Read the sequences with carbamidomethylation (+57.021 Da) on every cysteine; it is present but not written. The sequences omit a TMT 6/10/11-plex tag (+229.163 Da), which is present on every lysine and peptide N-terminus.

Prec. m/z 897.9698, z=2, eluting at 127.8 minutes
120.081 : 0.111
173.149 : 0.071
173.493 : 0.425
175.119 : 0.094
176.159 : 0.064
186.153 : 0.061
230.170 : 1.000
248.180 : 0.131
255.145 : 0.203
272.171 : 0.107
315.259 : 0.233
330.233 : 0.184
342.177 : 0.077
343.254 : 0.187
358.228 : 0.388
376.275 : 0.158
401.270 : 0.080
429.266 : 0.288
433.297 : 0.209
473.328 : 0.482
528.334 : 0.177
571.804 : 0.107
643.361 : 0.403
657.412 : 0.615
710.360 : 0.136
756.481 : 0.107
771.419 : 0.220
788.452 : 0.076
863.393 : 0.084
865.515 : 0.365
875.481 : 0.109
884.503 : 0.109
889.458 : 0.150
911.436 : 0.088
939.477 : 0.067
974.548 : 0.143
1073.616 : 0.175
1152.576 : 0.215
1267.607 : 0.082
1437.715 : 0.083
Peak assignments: 175.119 (y1); 272.171 (y2); 710.360 (y6); 911.436 (y8); 1152.576 (y10); 1267.607 (y11); 1437.715 (y13); 358.228 (b1); 429.266 (b2); 528.334 (b3); 643.361 (b4); 771.419 (b5); 884.503 (b6); 255.145 (y2-17); 342.177 (y3-17); 330.233 (a1); 401.270 (a2); 889.458 (precursor-17^2); 120.081 (Imm-F); 230.170 (cleaved tag)
Ranked matches:
  QAVDQISNGFFSPR | high
Modifications: only the fixed ones
Elemental formula: C77[13C]4H124N21[15N]O24
Theoretical neutral mass: 1793.9263 Da
Mass error: -0.7 ppm
Bonds covered: 9 of 13
Stretches of unproven order: S7-N8, G9-S12

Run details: Organism: Sus scrofa domesticus. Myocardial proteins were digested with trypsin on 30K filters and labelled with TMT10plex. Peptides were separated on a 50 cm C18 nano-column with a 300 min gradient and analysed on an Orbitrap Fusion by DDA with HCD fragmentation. Conditions of this sample: strain: Large White; material: myocardial tissue. The proteins were cleaved with trypsin. The instrument was Orbitrap Fusion, and the fragmentation method was HCD.